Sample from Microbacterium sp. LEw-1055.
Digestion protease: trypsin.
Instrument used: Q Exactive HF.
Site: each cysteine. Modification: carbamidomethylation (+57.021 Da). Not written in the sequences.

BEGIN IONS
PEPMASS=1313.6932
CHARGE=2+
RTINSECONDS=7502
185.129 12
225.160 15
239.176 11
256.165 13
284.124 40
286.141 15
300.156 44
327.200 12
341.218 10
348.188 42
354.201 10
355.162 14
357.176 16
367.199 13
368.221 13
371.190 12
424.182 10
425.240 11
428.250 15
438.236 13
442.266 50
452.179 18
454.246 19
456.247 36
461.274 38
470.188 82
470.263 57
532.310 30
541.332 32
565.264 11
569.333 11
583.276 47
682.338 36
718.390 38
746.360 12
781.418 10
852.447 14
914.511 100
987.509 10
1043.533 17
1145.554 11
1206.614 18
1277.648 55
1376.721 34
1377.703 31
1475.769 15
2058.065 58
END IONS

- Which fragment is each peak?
  185.129 -> AL internal, 284.124 -> PAD internal, 286.141 -> EGV internal, 300.156 -> LEG internal, 348.188 -> y4, 355.162 -> PADA internal, 371.190 -> ALEG internal, 442.266 -> a5, 454.246 -> PVWA internal, 461.274 -> y5, 470.188 -> PADAD internal, 470.263 -> b5, 532.310 -> y6, 541.332 -> a6, 569.333 -> b6, 583.276 -> PADADI internal, 718.390 -> y7, 852.447 -> b9, 914.511 -> y9, 1206.614 -> y11, 1277.648 -> y12, 1376.721 -> y13, 1475.769 -> y14, 2058.065 -> y20

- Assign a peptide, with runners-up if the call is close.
    VALEGVPADADIVVAYEPVWAIGSGK	secure

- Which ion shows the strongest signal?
  What appears at m/z 914.511 is y9, namely the last 9 residues (PVWAIGSGK), charge 1+.

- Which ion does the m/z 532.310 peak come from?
  m/z 532.310 is y6: the last 6 residues (AIGSGK), charge 1+.

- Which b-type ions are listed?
  b5, b6 and b9.

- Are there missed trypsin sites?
  Count: 0.